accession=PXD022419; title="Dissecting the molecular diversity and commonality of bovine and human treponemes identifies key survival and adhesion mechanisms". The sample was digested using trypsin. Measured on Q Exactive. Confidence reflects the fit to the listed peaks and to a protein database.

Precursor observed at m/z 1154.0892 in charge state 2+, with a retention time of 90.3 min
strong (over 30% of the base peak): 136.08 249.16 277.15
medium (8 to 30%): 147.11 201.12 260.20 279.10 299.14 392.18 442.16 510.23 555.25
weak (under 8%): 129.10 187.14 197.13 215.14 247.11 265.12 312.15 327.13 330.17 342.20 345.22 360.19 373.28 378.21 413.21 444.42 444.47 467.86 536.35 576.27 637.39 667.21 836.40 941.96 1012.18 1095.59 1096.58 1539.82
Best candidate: LYYDLTTDNIESELTYLLK
Posterior probability: 90%
Next best: none
Modifications: none; Chemical formula: C106H163N21O36; Monoisotopic mass: 2306.1570 Da; Bonds covered: 8 of 18; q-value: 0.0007; Precursor neutral mass: 2306.164 Da
Ions assigned: y1 = 147.11; y2 = 260.20; y3 = 373.28; y4 = 536.35; y5 = 637.39; y9 = 1095.59; b2 = 277.15; b4 = 555.25; y1-H2O = 129.10; a2 = 249.16; internal-LT-CO = 187.14; internal-LT-H2O = 197.13; internal-LT = 215.14; internal-TY-H2O = 247.11; internal-TY = 265.12; internal-YD = 279.10; internal-YY-CO = 299.14; internal-DLT-H2O = 312.15; internal-YY = 327.13; internal-DLT = 330.17; internal-LTY-H2O = 360.19; internal-LTY = 378.21; internal-YDL = 392.18; internal-YYD = 442.16; imm. Y = 136.08